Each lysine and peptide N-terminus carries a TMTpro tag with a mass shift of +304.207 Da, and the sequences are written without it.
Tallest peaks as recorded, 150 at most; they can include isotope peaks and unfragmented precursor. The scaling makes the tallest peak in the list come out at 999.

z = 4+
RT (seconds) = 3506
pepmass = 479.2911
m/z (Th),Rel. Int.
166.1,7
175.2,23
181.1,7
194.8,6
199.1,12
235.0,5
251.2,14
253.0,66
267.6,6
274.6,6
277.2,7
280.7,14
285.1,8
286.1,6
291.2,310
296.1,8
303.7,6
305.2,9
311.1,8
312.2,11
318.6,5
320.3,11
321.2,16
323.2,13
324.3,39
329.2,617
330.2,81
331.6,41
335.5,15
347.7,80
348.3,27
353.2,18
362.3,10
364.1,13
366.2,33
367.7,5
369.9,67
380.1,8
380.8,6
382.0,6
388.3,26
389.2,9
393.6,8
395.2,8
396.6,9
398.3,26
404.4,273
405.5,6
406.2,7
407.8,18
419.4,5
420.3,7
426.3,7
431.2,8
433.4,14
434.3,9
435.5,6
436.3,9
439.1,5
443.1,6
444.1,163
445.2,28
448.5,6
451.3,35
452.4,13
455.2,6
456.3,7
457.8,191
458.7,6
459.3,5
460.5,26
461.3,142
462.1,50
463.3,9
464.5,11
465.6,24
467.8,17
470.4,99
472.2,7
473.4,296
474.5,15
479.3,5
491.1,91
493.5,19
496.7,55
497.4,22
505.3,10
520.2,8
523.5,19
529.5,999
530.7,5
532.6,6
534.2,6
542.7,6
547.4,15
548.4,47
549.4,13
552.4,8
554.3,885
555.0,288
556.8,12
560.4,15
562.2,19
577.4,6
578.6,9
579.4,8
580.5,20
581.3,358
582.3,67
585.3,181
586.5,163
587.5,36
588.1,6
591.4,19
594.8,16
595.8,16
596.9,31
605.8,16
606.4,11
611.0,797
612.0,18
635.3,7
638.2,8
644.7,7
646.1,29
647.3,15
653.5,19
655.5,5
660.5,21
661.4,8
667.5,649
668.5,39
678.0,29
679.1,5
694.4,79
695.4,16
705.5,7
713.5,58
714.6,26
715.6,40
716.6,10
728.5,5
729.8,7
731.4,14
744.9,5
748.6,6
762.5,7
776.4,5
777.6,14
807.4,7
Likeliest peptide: GVVKDIIHDPGR
Probability correct: 0.99
Formula: C73[13C]14H146N20[15N]4O23 | Theoretical neutral mass: 1913.1344 Da | Bonds covered: 8 of 11 | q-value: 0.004 | Species: Drosophila melanogaster | Measured neutral mass: 1913.135 Da | Stretches of unproven order: G1-V2, K4-D5, P10-G11
Peak labels: 529.5: b9+++, 554.3: b5++, 611.0: b6++, 667.5: b7++, 329.2: y3+, 581.3: y5+, 291.2: y5++, 404.4: y7++, 444.1: y4+, 461.3: b2+, 491.1: b8+++, 347.7: y6++, 694.4: y6+, 582.3: y5+ M+1, 462.1: b2+ M+1, 678.0: y9++, 445.2: y4+ M+1, 175.2: y1+, 695.4: y6+ M+1

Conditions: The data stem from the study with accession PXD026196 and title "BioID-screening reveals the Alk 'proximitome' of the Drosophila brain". The biological source of the sample is Drosophila melanogaster. Conditions of this sample: material: larval brain; extract: streptavidin pull-down of biotinylated proteins. Cleaved with trypsin. Instrument = Orbitrap Fusion Lumos; fragmentation = CID. The fragment scans are low resolution (about ±0.5 m/z).